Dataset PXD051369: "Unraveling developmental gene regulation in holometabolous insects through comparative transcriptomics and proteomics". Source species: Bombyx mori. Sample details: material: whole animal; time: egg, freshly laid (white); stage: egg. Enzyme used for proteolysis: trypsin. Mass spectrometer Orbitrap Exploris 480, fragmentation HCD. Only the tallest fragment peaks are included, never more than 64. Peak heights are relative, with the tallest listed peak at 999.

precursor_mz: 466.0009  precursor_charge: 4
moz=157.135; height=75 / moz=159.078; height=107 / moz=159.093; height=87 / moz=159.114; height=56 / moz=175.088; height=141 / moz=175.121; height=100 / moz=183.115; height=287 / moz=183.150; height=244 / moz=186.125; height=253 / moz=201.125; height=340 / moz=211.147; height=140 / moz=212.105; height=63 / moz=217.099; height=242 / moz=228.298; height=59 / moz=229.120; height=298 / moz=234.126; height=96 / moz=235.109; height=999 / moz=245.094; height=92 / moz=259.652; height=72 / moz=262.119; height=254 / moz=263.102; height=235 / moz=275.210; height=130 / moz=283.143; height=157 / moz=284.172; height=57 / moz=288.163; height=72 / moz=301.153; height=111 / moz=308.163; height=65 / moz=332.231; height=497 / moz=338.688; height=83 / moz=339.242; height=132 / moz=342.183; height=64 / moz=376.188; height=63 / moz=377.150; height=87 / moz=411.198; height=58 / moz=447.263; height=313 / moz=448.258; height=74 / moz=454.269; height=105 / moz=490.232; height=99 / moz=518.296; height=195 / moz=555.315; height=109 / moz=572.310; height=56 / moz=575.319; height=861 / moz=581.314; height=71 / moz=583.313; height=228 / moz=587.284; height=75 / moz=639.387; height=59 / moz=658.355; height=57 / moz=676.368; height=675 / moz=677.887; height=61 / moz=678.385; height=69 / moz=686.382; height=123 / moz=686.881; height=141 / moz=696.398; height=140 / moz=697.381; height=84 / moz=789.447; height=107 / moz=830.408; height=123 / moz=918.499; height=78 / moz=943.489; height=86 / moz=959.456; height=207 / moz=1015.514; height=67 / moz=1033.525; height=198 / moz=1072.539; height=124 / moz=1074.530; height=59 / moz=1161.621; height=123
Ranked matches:
1. LDFNPLKDELTGADGKK (confidence 99%)
Modified residues: none; Molecular formula: C82H133N21O28; Intensity explained: 77%; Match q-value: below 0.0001; From protein: Aconitate hydratase, mitochondrial (A0A8R1WL36); Taxon: Bombyx mori; Measured neutral mass: 1859.974 Da; Order taken from the database: L1-D2
Interpreted peaks: internal-DF-CO (235.109), y6 (575.319), y7 (676.368), y3 (332.231), a2 (201.125), y4 (447.263), b2 (229.120), internal-FN (262.119), internal-GK (186.125), internal-PL-CO (183.150), internal-DF (263.102), internal-PLKDE (583.313), y10 (1033.525), y5 (518.296), y13++ M+1 (686.881), internal-PL (211.147), internal-PLKDEL (696.398), internal-PLK (339.242), y2 (275.210), b9 (1072.539), y13++ (686.382), y11 (1161.621), internal-DGK (301.153), y8 (789.447), internal-TG (159.078), internal-PLKD (454.269), b4 (490.232), internal-FN-CO (234.126), internal-DFN (377.150), b8 (943.489), y7++ (338.688), y9 (918.499), b5 (587.284), y6++ (288.163), y5++ (259.652), y11++ (581.314), y10-H2O (1015.514), internal-NP (212.105), b3 (376.188), y7-H2O (658.355), y11-H2O++ (572.310)